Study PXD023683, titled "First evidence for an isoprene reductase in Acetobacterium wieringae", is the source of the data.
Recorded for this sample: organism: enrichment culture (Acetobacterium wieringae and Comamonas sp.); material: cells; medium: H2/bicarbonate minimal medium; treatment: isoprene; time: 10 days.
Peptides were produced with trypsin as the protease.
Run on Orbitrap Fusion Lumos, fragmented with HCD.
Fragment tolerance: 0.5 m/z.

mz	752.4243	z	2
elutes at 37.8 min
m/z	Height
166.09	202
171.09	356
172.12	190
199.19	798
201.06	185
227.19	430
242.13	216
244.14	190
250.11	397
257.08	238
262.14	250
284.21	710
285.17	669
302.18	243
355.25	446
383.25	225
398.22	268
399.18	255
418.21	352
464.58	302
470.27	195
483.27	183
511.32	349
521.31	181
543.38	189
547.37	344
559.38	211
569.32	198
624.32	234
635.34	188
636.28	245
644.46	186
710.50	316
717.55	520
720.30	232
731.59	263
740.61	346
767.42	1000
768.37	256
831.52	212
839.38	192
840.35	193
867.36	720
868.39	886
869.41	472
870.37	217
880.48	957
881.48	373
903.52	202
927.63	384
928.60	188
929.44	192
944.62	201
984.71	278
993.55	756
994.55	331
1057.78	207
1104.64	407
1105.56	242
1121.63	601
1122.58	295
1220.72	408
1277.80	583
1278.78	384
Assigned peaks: 262.14: y2+ +DK, 418.21: y4+ +GV, 547.37: y5+ +E, 710.50: y6+ +Y, 767.42: y7+ +G, 880.48: y8+ +I, 993.55: y9+ +I, 1121.63: y10+ +Q, 1220.72: y11+ +V, 1277.80: y12+ +G, 227.19: b2+ +LL, 284.21: b3+ +G, 383.25: b4+ +V, 511.32: b5+ +Q, 624.32: b6+ +I, 244.14: y2-H2O+, 199.19: a2+, 483.27: a5+, 768.37: y7+ iso1, 881.48: y8+ iso1, 994.55: y9+ iso1, 1122.58: y10+ iso1, 1278.78: y12+ iso1
Assignment: LLGVQIIGYEGVDK [near certain]
PTMs: none
Elemental formula: C69H114N16O21
Monoisotopic mass: 1502.8344 Da
Precursor mass error: -0.3 ppm
Share of listed intensity explained: 46%
Bonds covered: 10 of 13
Precursor neutral mass: 1502.834 Da
Residues whose order the peaks leave open: G11-V12, D13-K14